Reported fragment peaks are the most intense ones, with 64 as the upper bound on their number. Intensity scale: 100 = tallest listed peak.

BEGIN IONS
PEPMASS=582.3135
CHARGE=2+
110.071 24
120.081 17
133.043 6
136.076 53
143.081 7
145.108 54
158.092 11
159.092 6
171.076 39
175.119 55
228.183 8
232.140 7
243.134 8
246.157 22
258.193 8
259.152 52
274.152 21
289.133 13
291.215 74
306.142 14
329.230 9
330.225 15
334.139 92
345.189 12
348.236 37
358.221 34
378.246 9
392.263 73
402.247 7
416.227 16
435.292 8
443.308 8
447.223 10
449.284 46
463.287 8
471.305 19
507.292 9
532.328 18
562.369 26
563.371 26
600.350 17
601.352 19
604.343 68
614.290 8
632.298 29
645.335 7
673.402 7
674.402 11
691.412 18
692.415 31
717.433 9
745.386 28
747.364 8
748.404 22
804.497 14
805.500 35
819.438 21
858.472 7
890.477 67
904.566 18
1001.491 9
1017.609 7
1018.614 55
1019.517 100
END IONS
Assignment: [iTRAQ4plex]-EAASELLMR
Certainty: high
Lower-ranked matches: -
Modifications: an iTRAQ 4-plex tag on the N-terminus
Chemical formula: C46[13C]3H86N13[15N]O16S
Calculated monoisotopic mass: 1162.6138 Da
Error: -1.2 ppm
Matched intensity: 25%
Backbone bonds with an ion: 7 of 8
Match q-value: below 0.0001
Protein: Spectrin beta chain, non-erythrocytic 1 (Sptbn1, Q62261)
Order taken from the database: S4-E5
Fragment annotation:
145.108,cleaved tag
158.092,y1-NH3
175.119,y1
246.157,a1
274.152,b1
289.133,y2-NH3
345.189,b2
416.227,b3
532.328,y4
614.290,b5-H2O
632.298,b5
745.386,b6
748.404,y6
819.438,y7
858.472,b7
890.477,y8

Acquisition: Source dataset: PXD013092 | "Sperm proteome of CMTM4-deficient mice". The origin of the sample is Mus musculus. Sample details: material: sperm; itraq mix: Cmtm4 knockout and wild type. Digestion: trypsin. MS instrument: Q Exactive.